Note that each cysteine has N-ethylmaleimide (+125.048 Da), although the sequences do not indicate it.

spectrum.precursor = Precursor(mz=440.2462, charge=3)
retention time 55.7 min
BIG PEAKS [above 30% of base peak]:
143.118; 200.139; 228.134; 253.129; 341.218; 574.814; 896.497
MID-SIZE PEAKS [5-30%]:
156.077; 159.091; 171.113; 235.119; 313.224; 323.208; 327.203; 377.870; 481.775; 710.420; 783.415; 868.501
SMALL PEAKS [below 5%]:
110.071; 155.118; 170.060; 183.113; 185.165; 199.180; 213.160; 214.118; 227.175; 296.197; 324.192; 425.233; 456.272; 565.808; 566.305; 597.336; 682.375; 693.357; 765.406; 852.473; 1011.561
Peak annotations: 156.077 -> y1+, 253.129 -> y2+, 693.357 -> y6+, 425.233 -> y7++, 481.775 -> y8++, 574.814 -> y9++, 171.113 -> b2+, 852.473 -> b7+, 235.119 -> y2-H2O+, 565.808 -> y9-H2O++, 566.305 -> y9-NH3++, 143.118 -> a2+, 456.272 -> int. WLR, 110.071 -> imm(H), 159.091 -> imm(W)
Ranking:
- AVWLRPETLPH, probability 0.99
Modifications: none; Molecular formula: C62H95N17O15; Calculated mass: 1317.7194 Da; Error: -2.0 ppm; Cleavage: one end was not made by the enzyme; Order taken from the database: A1-V2, P6-E7, T8-L9

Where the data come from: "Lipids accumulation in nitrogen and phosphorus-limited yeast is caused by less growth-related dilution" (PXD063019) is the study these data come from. Organisms in this study: Yarrowia lipolytica and Rhodotorula toruloides. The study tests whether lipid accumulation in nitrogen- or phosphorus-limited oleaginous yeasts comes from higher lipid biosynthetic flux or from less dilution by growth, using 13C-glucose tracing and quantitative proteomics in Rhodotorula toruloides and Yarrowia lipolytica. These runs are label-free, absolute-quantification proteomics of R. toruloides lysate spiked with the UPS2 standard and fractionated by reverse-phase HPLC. Recorded for this sample: strain: IFO0880; material: cells; method: label-free data-dependent acquisition, Orbitrap Fusion Lumos. Proteolysis: trypsin. The fragments were produced by HCD.